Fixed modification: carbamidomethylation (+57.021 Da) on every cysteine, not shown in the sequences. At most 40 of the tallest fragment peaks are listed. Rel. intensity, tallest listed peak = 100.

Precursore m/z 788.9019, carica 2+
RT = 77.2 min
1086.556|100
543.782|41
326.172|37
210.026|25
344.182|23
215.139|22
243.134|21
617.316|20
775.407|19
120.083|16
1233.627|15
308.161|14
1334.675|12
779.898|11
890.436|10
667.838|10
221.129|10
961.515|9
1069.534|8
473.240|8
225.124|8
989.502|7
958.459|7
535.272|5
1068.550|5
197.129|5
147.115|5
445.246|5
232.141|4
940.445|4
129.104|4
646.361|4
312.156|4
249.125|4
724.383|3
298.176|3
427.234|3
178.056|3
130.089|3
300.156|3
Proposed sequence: ELTFPVDERNTQK
Confidence: 99%
Mods: none | Calculated monoisotopic mass: 1575.7893 Da | Explained intensity: 85% | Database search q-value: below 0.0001 | Order not fixed by the main ion series: R9-Q12
Peak identities:
* 120.083 = Imm-F
* 130.089 = y1-NH3+
* 147.115 = y1+
* 197.129 = internal-PV
* 215.139 = a2+
* 221.129 = internal-TF-CO
* 225.124 = b2-H2O+
* 243.134 = b2+
* 249.125 = internal-TF
* 312.156 = internal-PVD
* 326.172 = b3-H2O+
* 344.182 = b3+
* 445.246 = internal-TFPV
* 473.240 = b4-H2O+
* 535.272 = b9-H2O++
* 543.782 = y9++
* 617.316 = y10++
* 646.361 = y5+
* 667.838 = y11++
* 724.383 = y12++
* 775.407 = y6+
* 779.898 = precursor-H2O++
* 890.436 = y7+
* 989.502 = y8+
* 1068.550 = y9-H2O+
* 1069.534 = b9-H2O+
* 1086.556 = y9+
* 1233.627 = y10+
* 1334.675 = y11+

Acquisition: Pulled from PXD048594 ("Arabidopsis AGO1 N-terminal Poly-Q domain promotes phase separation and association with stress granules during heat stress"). Origin (species): Arabidopsis thaliana. Protease used: trypsin. MS/MS acquired on Q Exactive Plus.